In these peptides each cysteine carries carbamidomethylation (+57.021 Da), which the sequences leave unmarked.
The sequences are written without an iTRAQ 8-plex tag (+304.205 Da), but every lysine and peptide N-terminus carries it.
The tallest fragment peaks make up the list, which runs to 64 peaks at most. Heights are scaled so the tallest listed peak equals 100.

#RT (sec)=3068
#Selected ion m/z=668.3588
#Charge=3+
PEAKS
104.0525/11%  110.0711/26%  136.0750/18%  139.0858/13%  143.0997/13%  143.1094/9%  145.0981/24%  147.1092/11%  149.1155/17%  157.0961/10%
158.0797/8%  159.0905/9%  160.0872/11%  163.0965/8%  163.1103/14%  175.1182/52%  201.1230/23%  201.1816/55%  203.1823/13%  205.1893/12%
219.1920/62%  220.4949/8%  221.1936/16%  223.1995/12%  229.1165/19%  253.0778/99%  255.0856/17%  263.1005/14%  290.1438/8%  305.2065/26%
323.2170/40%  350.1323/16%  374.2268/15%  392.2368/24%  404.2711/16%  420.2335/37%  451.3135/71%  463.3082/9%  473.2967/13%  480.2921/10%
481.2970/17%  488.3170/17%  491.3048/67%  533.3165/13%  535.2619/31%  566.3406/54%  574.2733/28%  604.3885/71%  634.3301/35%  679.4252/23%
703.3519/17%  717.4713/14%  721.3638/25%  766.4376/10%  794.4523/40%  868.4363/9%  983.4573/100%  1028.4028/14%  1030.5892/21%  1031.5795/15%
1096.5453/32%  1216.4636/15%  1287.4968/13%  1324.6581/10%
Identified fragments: 451.3135 y1; 566.3406 y2; 679.4252 y3; 794.4523 y4; 420.2335 b1; 535.2619 b2; 634.3301 b3; 721.3638 b4; 868.4363 b5; 983.4573 b6; 1096.5453 b7; 1324.6581 b9; 703.3519 b4-H2O; 392.2368 a1; 350.1323 int. SFD
Sequence: DDVSFDLIDIDK
Conf.: 90%
Modifications: only the fixed ones; Theoretical neutral mass: 2002.0720 Da; Precursor error: -8.7 ppm; Backbone bonds with an ion: 11 of 11; Protein match: Putative hemocyte protein-glutamine gamma-glutamyltransferase (C7M84_020447, A0A3R7PCW4); Protein positions: 573-584; Protein's organism: Penaeus vannamei; Stretches of unproven order: none

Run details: Sample: Penaeus vannamei. Recorded for this sample: material: hepatopancreas; treatment: white spot syndrome virus infection; time: 12 h post infection. The sample was digested using trypsin. The peptides were measured on Q Exactive HF.